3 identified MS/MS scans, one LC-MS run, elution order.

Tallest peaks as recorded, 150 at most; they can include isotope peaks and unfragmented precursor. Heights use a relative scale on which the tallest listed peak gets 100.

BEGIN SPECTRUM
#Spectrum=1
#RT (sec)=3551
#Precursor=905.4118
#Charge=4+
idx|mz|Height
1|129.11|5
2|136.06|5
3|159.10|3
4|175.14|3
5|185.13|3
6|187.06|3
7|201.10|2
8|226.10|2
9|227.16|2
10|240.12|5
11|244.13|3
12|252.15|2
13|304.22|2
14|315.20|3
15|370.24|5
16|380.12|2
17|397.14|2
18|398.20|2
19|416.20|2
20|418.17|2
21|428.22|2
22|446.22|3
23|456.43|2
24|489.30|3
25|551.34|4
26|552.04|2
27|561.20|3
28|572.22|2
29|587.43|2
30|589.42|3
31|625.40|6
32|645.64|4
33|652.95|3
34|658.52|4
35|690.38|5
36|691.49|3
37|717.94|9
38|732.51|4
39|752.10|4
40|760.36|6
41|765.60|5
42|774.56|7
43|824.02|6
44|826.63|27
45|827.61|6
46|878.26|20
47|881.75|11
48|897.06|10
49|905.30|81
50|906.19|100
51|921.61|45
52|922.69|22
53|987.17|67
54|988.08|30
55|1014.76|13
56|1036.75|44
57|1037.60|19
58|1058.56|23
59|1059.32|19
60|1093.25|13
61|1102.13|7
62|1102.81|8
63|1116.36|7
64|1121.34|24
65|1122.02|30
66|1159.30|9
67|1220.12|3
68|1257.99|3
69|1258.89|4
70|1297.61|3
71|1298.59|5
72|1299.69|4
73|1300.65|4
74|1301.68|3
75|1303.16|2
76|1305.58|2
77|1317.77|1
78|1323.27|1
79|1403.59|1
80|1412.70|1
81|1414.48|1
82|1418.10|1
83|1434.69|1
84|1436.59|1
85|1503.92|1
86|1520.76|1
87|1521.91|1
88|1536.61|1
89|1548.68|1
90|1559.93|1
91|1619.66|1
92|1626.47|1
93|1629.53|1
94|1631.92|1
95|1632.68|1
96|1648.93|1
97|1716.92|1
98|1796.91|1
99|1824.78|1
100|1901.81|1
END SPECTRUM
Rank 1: GSLGMDQGDDKSNELVMSCPYFRNEIGGEGERK
Match probability: 99%
Mass error: -0.1 ppm; Organism: Mus musculus
Assignments:
ion	m/z
y1-H2O	129.11
Imm-Y	136.06
b3-H2O	240.12
b4	315.20
a5	418.17
b5-H2O	428.22
b5	446.22
y4	489.30
b6	561.20
b14++	717.94
y7	732.51
b15++	774.56
b16++	824.02
y14++	826.63
y15++	878.26
y23+++	881.75
y16++	921.61
y17++	987.17
y18++	1036.75
y28+++	1058.56
y19++	1093.25
y29+++	1102.13
y30+++	1121.34
y31+++	1159.30
b13	1305.58

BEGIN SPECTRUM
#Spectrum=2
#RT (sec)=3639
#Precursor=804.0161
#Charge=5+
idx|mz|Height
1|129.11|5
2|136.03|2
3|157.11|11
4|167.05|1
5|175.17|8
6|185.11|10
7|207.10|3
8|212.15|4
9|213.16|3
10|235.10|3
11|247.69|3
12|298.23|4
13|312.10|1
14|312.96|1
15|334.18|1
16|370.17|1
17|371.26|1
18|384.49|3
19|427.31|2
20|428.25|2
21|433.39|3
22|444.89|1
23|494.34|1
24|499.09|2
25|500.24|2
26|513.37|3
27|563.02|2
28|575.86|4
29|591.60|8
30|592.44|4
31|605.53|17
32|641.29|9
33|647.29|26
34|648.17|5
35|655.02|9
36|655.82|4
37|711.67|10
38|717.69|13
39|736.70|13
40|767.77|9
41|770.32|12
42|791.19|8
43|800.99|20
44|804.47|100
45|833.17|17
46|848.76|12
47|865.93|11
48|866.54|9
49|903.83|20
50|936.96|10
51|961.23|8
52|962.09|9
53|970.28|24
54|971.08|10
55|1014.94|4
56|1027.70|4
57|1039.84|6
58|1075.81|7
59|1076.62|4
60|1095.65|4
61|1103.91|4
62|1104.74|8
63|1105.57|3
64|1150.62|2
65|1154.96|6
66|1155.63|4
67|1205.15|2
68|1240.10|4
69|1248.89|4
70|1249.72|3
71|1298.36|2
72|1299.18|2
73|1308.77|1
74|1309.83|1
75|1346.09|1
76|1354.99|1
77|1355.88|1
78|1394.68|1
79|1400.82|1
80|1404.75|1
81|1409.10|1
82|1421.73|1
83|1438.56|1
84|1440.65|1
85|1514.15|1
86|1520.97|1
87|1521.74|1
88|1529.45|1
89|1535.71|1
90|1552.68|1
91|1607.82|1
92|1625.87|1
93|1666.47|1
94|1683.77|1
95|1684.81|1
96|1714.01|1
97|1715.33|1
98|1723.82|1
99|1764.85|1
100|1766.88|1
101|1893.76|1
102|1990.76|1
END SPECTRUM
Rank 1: AIIEKEYQPHVIVSTTGPNPFNTLTDRELEEYRR
Match probability: 99%
Mass error: +0.0 ppm; Organism: Mus musculus
Assignments:
ion	m/z
Imm-Y	136.03
a2 or y1-H2O	157.11
b2-H2O	167.05
y1	175.17
b2	185.11
y3++	247.69
b3	298.23
y4++	312.10
b4	427.31
y6++	433.39
y3	494.34
y8++	575.86
b10++	605.53
b11++	655.02
b12++	711.67
y17+++	717.69
y18+++	736.70
y19+++	770.32
y12++	791.19
y21+++	833.17
y22+++	865.93
y23+++	903.83
y24+++	936.96
y15++	970.28
y26+++	1014.94
b19++	1039.84
y17++	1075.81
y18++	1103.91
y8	1150.62
y20++	1205.15
y21++	1248.89
y22++	1298.36
b11	1308.77
y33-H2O+++	1309.83
y23++	1354.99
b12	1421.73

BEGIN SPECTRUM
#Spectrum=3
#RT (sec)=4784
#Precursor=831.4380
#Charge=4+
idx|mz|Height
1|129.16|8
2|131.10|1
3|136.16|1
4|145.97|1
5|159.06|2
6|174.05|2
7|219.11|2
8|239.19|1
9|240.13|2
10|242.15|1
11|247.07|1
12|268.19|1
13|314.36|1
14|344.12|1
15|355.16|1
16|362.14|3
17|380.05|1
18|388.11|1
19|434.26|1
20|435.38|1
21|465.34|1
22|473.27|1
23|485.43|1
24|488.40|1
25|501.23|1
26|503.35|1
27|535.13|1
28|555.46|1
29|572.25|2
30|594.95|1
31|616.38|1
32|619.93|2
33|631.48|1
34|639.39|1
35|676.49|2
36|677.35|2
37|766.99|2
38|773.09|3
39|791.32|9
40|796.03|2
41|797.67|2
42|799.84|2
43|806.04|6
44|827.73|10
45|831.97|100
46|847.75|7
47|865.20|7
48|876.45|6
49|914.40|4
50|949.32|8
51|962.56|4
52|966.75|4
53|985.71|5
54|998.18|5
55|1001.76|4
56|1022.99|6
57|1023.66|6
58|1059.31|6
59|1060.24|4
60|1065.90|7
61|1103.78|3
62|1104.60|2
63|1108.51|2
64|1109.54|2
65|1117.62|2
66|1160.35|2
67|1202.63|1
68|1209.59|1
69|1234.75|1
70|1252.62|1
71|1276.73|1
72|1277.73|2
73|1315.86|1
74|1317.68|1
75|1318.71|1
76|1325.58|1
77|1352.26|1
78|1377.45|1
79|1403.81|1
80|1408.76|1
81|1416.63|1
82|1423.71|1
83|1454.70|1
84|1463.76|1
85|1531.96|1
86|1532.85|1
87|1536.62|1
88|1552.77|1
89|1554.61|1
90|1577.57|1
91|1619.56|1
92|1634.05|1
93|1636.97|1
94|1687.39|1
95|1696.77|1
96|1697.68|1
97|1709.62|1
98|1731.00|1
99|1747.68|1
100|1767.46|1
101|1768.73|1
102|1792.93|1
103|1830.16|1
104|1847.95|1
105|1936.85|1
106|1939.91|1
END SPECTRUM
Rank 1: KQLEETQHDKDQLVVTIEALKAELEQMR
Match probability: 99%
Mass error: -0.3 ppm; Organism: Mus musculus
Assignments:
ion	m/z
b2++	129.16
b2-H2O	239.19
b2-NH3	240.13
y3	434.26
b9++	555.46
y10++	594.95
y5	676.49
b13++	797.67
y15++	865.20
y7	876.45
y26+++	1022.99
b18-H2O++	1059.31
y27+++	1065.90
b19++	1103.78
b9	1109.54
y9	1117.62
b20++	1160.35
a10	1209.59
y11	1317.68
y24-H2O++	1403.81

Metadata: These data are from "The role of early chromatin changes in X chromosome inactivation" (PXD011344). This one is from Mus musculus. Nuclear extracts, anti-FLAG M2 magnetic bead IP, on-bead trypsin/LysC digestion, C18 StageTip desalting; nano-LC on 50 cm C18 column, 100 min gradient, Orbitrap Fusion with HCD fragmentation and ion trap MS2; label-free quantification. Cleaved with trypsin. Instrument and fragmentation method: Orbitrap Fusion, HCD. Fragment tolerance: 0.5 m/z.